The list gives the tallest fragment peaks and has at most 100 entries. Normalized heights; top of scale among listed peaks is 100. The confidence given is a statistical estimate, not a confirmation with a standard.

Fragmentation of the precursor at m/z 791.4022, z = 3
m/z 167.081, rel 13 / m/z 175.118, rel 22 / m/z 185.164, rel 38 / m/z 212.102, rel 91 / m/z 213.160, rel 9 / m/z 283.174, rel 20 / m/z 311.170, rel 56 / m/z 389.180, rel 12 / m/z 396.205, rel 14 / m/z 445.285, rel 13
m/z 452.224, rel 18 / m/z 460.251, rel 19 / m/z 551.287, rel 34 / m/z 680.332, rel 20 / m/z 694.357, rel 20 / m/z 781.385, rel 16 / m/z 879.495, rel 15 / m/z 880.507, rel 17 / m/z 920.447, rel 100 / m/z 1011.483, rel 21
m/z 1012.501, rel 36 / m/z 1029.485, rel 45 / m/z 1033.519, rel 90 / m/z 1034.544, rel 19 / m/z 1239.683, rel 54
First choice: SVQHVETFTPNVIEPSFGIDR, 0.99
Chemical formula: C106H162N28O34
Calculated monoisotopic mass: 2371.1808 Da
Precursor neutral mass: 2371.185 Da
Assigned peaks:
* 175.118 = y1
* 185.164 = int. VI-28
* 212.102 = int. PN
* 213.160 = int. VI
* 311.170 = int. PNV
* 389.180 = int. PSFG
* 396.205 = y7(2+)
* 452.224 = b4
* 460.251 = y4
* 551.287 = b5
* 680.332 = b6
* 694.357 = y6
* 781.385 = b7
* 920.447 = y8
* 1011.483 = b9-18
* 1029.485 = b9
* 1033.519 = y9

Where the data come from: Conditions of this sample: organism: marine phytoplankton community (marine metagenome); material: seawater particulate biomass on GFF filter; setting: coastal Antarctic surface ocean, shipboard incubation; treatment: iron + zinc. enzyme=trypsin. The instrument used was Orbitrap Fusion.